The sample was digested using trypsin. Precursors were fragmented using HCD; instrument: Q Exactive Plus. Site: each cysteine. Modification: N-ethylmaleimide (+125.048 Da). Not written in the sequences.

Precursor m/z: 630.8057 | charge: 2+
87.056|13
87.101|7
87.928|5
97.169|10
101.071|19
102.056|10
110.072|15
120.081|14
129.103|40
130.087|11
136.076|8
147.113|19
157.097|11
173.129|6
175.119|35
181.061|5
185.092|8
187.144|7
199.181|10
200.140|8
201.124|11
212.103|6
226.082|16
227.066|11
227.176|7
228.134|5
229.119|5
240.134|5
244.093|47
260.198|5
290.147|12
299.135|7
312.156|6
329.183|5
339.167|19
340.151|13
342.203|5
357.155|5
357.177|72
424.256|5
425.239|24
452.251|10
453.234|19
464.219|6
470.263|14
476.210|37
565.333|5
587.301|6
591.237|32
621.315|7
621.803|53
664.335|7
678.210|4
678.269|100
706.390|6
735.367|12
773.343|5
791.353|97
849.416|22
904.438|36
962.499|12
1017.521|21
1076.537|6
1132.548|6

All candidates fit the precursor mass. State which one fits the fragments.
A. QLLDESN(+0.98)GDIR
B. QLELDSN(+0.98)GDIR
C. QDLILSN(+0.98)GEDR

QDLILSN(+0.98)GEDR, listed as C. Matches among the b and y ions: 4 for A, 2 for B and 12 for C.

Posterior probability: 0.99
Peak assignments:
ion	m/z
a1	101.071
imm E	102.056
LS-CO internal	173.129
y1	175.119
LI-CO internal	199.181
LS internal	201.124
b2-H2O	226.082
b2-NH3	227.066
LI internal	227.176
DL internal	229.119
b2	244.093
y2	290.147
a3	329.183
b3-H2O	339.167
b3-NH3	340.151
DLI internal	342.203
b3	357.177
b4-H2O	452.251
b4-NH3	453.234
b4	470.263
y4	476.210
b5-H2O	565.333
y5	591.237
precursor-H2O++	621.803
y6	678.269
y7-H2O	773.343
y7	791.353
y8	904.438
y9	1017.521
y10	1132.548